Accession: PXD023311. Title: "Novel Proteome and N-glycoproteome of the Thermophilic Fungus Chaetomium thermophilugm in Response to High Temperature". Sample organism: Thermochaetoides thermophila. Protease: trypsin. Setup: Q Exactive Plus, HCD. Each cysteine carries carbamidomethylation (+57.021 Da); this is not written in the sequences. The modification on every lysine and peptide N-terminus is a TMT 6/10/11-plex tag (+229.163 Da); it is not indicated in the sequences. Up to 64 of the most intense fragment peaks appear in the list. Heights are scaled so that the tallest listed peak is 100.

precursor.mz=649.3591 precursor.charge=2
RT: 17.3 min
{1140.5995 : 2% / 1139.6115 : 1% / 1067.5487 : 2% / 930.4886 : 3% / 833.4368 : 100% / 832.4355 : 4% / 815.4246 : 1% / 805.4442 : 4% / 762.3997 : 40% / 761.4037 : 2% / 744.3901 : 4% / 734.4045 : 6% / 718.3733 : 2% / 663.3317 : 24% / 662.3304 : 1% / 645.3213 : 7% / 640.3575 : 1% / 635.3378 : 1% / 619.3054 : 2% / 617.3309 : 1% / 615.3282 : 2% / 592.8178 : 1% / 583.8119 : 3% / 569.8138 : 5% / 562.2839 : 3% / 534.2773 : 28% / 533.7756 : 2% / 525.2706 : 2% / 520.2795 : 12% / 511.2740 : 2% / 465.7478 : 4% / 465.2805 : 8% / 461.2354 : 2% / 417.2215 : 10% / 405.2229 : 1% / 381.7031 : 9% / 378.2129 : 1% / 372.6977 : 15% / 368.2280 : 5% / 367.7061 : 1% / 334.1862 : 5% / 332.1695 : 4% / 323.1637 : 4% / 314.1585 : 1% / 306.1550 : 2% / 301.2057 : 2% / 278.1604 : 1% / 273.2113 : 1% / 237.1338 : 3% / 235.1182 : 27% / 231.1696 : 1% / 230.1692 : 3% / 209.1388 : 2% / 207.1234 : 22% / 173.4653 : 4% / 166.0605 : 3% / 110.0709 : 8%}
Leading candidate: ACTTVAPHVL - confident
PTMs: only the fixed ones
Intensity explained: 76%
Cleavages seen: 9 of 9
Neutral mass: 1296.704 Da
Order not fixed by the main ion series: none
Assigned peaks:
y2 231.1696
y3 368.2280
y4 465.2805
b1 301.2057
b2 461.2354
b3 562.2839
b4 663.3317
b5 762.3997
b6 833.4368
b7 930.4886
b8 1067.5487
b8(2+) 534.2773
b9(2+) 583.8119
b4-H2O 645.3213
b5-H2O 744.3901
b6-H2O 815.4246
b8-H2O(2+) 525.2706
a1 273.2113
a4 635.3378
a5 734.4045
a6 805.4442
precursor-H2O(2+) 640.3575
int PH-CO 207.1234
int HV-CO 209.1388
int PH 235.1182
int HV 237.1338
int APH 306.1550
int PHV 334.1862
int VAPH 405.2229
immonium H 110.0709
cleaved tag 230.1692